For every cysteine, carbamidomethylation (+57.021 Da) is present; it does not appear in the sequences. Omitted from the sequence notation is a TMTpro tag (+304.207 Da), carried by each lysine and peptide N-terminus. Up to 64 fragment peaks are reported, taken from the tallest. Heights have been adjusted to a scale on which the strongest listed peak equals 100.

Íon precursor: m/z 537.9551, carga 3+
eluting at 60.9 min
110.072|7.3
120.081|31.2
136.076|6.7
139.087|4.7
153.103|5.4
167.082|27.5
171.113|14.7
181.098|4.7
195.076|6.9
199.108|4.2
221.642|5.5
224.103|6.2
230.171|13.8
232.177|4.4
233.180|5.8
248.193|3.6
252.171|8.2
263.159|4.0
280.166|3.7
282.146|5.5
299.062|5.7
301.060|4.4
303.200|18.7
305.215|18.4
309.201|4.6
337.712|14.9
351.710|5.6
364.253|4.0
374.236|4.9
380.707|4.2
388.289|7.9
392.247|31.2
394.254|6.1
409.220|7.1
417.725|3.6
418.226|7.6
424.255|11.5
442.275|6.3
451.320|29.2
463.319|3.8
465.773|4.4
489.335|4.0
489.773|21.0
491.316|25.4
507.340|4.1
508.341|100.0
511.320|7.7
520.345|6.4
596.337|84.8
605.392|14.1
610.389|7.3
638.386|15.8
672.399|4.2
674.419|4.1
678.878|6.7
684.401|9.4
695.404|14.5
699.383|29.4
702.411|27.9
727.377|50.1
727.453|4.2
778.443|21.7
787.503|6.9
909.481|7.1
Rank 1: SFGMLS(+79.97)PGK (0.99)
Chemical formula: C57[13C]14H117N12[15N]4O21PS | Theoretical neutral mass: 1610.8389 Da | Explained intensity: 57% | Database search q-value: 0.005 | From protein: Protein AHNAK2 (AHNAK2, Q8IVF2) | Location: 4472-4480 | Peptide ends: one end was not made by the enzyme
Peak assignments: {"F immonium": 120.081, "y3(2+)": 303.200, "tag ion": 305.215, "y4-H3PO4(2+)": 337.712, "a1": 364.253, "b1": 392.247, "y5-H3PO4(2+)": 394.254, "y1": 451.320, "y2-NH3": 491.316, "y2": 508.341, "a2": 511.320, "b3": 596.337, "y3": 605.392, "y4-H3PO4": 674.419, "a4": 699.383, "b4": 727.377, "y5-H3PO4": 787.503, "b6-H3PO4": 909.481}

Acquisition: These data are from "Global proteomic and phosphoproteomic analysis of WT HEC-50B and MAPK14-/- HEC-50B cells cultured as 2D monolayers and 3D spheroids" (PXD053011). Sample species: Homo sapiens. Conditions of this sample: strain: HEC-50B; material: cells; time: 12 days culture; extract: phosphopeptides (Fe-NTA enrichment); mixed conditions: wild type and MAPK14 knockout, 2D monolayer and 3D spheroid; fraction: 3. Enzyme used for proteolysis: trypsin. Acquired on Orbitrap Exploris 480 with HCD.